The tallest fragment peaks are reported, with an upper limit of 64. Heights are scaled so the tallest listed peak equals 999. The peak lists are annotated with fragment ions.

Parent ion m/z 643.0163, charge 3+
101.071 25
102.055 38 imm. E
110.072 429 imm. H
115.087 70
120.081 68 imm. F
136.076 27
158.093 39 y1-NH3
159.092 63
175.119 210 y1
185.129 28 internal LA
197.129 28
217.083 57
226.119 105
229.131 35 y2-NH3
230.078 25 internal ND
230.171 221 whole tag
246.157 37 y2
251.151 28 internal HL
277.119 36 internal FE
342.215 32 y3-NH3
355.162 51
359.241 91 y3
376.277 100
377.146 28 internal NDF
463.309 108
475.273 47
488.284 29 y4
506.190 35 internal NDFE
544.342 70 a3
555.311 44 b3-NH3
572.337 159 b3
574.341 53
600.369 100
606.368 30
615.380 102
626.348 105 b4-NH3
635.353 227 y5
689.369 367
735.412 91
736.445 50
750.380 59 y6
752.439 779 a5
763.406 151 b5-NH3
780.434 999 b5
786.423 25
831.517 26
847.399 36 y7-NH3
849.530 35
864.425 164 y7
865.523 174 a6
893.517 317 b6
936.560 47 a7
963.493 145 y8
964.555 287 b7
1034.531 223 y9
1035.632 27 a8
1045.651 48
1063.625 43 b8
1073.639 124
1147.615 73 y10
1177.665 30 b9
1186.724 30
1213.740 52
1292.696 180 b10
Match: (+229.16)-RGEAHLAVNDFELAR
Confidence: confident, 99%
Elemental formula: C81[13C]4H136N25[15N]O25 | Calculated monoisotopic mass: 1926.0274 Da | Error: -0.2 ppm | Matched intensity: 76% | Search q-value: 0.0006 | Protein: Peptidyl-prolyl cis-trans isomerase FKBP4 (FKBP4, Q02790) | Residues: 359-373 | Taxon: Homo sapiens | Observed mass: 1926.027 Da | Residues whose order the peaks leave open: R1-E3, A4-H5

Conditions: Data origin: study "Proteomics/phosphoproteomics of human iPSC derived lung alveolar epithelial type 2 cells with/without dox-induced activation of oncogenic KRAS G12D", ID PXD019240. Sample source (organism): Homo sapiens. Sample details: strain: iPSC line with NKX2-1 GFP and SFTPC tdTomato reporters; material: iPSC-derived alveolar epithelial type 2 cells; genotype: doxycycline-inducible KRAS G12D in AAVS1; extract: whole proteome; tmt mix: doxycycline vs vehicle. The proteins were cleaved with trypsin. For these measurements the instrument was Q Exactive HF-X. Fragment peaks have been charge-reduced to 1+ wherever their charge could be determined.